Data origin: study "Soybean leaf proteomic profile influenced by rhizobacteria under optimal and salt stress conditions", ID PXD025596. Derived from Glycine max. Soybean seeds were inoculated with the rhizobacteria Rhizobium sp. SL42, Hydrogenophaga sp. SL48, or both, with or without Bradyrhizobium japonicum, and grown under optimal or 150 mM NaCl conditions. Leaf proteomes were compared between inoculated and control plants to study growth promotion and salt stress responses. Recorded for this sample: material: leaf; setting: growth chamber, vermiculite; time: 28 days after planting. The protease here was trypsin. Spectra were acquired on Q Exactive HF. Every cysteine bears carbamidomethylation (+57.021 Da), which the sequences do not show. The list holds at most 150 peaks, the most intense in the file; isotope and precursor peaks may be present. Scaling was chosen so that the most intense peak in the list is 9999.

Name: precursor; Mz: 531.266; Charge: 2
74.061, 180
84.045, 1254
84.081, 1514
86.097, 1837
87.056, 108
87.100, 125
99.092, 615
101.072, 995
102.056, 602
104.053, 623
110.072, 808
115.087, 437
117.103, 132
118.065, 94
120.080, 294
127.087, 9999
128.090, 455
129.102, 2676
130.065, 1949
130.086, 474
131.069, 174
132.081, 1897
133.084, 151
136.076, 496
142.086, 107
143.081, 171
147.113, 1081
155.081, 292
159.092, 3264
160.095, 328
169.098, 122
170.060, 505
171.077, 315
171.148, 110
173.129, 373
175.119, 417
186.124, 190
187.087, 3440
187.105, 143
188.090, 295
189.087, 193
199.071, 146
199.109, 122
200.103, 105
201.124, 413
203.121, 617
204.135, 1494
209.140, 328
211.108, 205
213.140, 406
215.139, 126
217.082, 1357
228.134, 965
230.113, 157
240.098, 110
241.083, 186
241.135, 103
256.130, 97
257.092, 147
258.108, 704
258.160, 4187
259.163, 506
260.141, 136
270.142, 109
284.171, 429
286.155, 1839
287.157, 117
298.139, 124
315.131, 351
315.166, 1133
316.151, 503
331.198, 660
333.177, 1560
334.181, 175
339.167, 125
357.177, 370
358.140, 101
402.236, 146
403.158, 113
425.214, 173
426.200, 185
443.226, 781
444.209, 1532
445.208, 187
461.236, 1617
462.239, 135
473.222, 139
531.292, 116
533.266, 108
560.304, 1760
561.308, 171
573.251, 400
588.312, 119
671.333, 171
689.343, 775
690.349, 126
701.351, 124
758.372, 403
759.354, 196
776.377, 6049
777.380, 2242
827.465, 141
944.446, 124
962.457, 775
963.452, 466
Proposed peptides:
#1 VWSEVQEGK [confident]
Mods: none
Chemical formula: C47H72N12O16
Calculated monoisotopic mass: 1060.5189 Da
Backbone bonds with an ion: 8 of 8
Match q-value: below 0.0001
Observed mass: 1060.517 Da
Peak identities:
84.045 → Imm-E-18
84.081 → Imm-K-17
101.072 → Imm-Q
102.056 → Imm-E
129.102 → y_1-18
130.086 → y_1-17
147.113 → y_1
159.092 → Imm-W
160.095 → Imm-W 13C
186.124 → y_2-18
187.105 → y_2-17
189.087 → int(SE-28)
199.071 → int(SE-18)
204.135 → y_2
217.082 → int(SE)
228.134 → int(VQ)
230.113 → int(QE-28)
240.098 → int(QE-18)
258.108 → int(QE)
258.160 → a_2
259.163 → a_2 13C
286.155 → b_2
287.157 → b_2 13C
315.131 → int(QEG)
315.166 → y_3-18
316.151 → y_3-17
333.177 → y_3
334.181 → y_3 13C
339.167 → int(EVQ-18)
357.177 → int(EVQ)
443.226 → y_4-18
444.209 → y_4-17
445.208 → y_4-17 13C
461.236 → y_4
462.239 → y_4 13C
473.222 → y_8-17^2
560.304 → y_5
561.308 → y_5 13C
671.333 → y_6-18
689.343 → y_6
690.349 → y_6 13C
758.372 → y_7-18
759.354 → y_7-17
776.377 → y_7
777.380 → y_7 13C
944.446 → y_8-18
962.457 → y_8
963.452 → y_8 13C